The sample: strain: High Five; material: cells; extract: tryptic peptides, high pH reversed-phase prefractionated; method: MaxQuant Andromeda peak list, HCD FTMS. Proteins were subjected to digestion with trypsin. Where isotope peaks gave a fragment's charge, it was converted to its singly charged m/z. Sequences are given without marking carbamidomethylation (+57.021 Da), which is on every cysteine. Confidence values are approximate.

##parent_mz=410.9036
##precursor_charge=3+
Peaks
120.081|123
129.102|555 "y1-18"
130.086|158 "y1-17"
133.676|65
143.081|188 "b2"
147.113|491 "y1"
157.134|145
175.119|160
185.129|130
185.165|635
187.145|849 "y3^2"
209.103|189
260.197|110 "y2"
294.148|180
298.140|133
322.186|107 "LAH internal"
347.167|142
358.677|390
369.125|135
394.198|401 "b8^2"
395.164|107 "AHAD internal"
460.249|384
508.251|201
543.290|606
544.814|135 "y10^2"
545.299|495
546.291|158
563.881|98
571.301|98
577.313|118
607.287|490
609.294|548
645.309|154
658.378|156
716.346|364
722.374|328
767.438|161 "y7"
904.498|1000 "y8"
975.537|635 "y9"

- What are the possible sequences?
  AALAHADHALIK
Match probability: 99%

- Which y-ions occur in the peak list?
  y1, y2, y3, y7, y8, y9 and y10.

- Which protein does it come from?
  GTPase-activating protein and VPS9 domain-containing protein 1 (LOC113494592, A0A7E5VKT0, Trichoplusia ni), residues 1382 to 1393.

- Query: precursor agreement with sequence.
  The computed m/z is 410.9033; the error is therefore +0.7 ppm.

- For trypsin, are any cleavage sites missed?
  None present.